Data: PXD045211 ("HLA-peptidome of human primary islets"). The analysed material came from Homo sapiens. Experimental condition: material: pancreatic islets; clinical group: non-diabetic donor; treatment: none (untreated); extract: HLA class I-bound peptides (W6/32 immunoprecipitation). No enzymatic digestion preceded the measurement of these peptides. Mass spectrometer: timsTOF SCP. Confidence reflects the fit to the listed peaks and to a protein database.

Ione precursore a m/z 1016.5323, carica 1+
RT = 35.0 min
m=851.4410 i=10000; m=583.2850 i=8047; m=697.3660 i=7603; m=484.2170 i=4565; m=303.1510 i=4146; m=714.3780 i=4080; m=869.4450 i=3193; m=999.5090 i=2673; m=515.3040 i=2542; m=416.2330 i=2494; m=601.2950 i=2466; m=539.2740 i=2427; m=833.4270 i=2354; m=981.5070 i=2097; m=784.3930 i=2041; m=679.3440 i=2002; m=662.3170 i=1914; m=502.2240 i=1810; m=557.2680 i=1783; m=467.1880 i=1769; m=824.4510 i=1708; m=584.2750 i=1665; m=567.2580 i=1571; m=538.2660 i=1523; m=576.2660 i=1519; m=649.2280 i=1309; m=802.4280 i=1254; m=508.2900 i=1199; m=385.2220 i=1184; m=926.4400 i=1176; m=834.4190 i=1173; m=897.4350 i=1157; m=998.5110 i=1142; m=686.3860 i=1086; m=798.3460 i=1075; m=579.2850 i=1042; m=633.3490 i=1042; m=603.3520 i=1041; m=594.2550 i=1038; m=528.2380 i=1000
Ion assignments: y2 at 303.15, y3 at 416.23, y4 at 515.30, b5 at 502.22, b6 at 601.30, b7 at 714.38, b8 at 851.44, y7-NH3 at 784.39, y8-H2O at 897.44, b5-H2O at 484.22, b6-H2O at 583.29, b6-NH3 at 584.28, b7-NH3 at 697.37, b8-H2O at 833.43, b8-NH3 at 834.42, a7 at 686.39, prec-H2O at 998.51, prec-NH3 at 999.51
Proposed peptide: TNQGTVIHF
Match confidence: 99%
Lower-ranked matches: none
Mods: none; Formula: C45H69N13O14; Monoisotopic mass: 1015.5087 Da; Precursor mass error: +16.1 ppm; Share of listed intensity explained: 64%; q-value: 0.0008; From protein: Transcription factor BTF3 (BTF3, P20290); Residues: 110-118; Taxon: Homo sapiens; Observed mass: 1015.525 Da; Order not fixed by the main ion series: T1-T5